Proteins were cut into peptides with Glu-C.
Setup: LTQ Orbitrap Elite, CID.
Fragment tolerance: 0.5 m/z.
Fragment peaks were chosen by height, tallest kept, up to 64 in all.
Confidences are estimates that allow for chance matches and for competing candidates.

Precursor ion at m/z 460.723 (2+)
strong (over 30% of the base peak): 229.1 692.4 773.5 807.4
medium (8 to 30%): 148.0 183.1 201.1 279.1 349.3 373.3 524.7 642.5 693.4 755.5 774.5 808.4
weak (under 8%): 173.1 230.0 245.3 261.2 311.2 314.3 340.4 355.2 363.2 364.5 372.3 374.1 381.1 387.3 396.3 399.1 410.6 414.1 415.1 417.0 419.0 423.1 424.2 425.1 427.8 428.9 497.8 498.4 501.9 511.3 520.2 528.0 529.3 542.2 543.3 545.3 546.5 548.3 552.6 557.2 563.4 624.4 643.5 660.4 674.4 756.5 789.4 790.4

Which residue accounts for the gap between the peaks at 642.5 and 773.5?
The gap amounts to 131.0; the matching residue is methionine (M) at residue mass 131.0.

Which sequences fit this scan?
IDGKDLME
Confidence: very strong, 99%

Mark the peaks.
692.4 is y6 | 807.4 is y7 | 773.5 is b7 | 229.1 is b2 | 755.5 is b7-H2O | 148.0 is y1 | 693.4 is y6 isotope | 808.4 is y7 isotope | 201.1 is a2 | 642.5 is b6 | 774.5 is b7 isotope | 279.1 is y2 | 261.2 is y2-H2O | 624.4 is b6-H2O | 789.4 is y7-H2O | 643.5 is b6 isotope | 674.4 is y6-H2O | 529.3 is b5 | 511.3 is b5-H2O | 396.3 is b4-H2O

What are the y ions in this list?
y1, y2, y6 and y7.

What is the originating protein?
Saccharopine dehydrogenase [NADP(+), L-glutamate-forming] (lys9, O59711), residues 197 to 204.